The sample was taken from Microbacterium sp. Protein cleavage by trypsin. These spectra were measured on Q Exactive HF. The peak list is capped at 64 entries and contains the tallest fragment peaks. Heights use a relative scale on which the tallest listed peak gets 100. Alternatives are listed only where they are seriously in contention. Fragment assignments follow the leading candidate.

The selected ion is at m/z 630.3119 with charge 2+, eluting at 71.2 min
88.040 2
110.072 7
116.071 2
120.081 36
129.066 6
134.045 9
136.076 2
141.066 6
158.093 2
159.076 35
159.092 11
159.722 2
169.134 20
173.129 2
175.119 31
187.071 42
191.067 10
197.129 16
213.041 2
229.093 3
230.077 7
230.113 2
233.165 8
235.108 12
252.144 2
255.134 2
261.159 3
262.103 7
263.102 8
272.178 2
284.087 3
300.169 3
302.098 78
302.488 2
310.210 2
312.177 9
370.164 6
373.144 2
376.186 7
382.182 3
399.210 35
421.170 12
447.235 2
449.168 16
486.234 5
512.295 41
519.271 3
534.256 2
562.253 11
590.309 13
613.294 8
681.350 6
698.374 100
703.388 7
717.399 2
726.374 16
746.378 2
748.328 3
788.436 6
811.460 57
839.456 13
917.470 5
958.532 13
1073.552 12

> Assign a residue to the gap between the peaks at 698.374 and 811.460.
Between the peaks lies a gap of 113.086, matching leucine or isoleucine (L/I), for which the residue mass is 113.084.

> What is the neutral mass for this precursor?
1258.609 Da; that is (m/z − 1.00728) times 2.

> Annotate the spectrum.
175.119: y1 +R | 312.177: y2 +H | 399.210: y3 +S | 512.295: y4 +I | 698.374: y5 +W | 811.460: y6 +L | 958.532: y7 +F | 1073.552: y8 +D | 187.071: b2 +DA | 302.098: b3 +D | 449.168: b4 +F | 562.253: b5 +L | 748.328: b6 +W | 158.093: y1-NH3 | 382.182: y3-NH3 | 681.350: y5-NH3 | 284.087: b3-H2O | 534.256: b9-H2O++ | 88.040: a1 | 159.076: a2 | 421.170: a4 | 233.165: internal FL-CO | 235.108: internal DF-CO | 261.159: internal FL | 263.102: internal DF | 272.178: internal LW-CO | 300.169: internal LW | 376.186: internal DFL | 110.072: immonium H | 120.081: immonium F | 159.092: immonium W

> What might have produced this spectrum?
DADFLWISHR
Confidence in the match: 99%
Not ruled out: none in contention

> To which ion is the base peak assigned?
That's y5 at m/z 698.374, in other words the last 5 residues (WISHR), charge 1+.

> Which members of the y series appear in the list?
y1, y2, y3, y4, y5, y6, y7 and y8.

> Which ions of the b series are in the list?
b2, b3, b4, b5 and b6.

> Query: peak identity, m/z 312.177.
mz=312.177; ion=y2; description=the last 2 residues (HR), charge 1+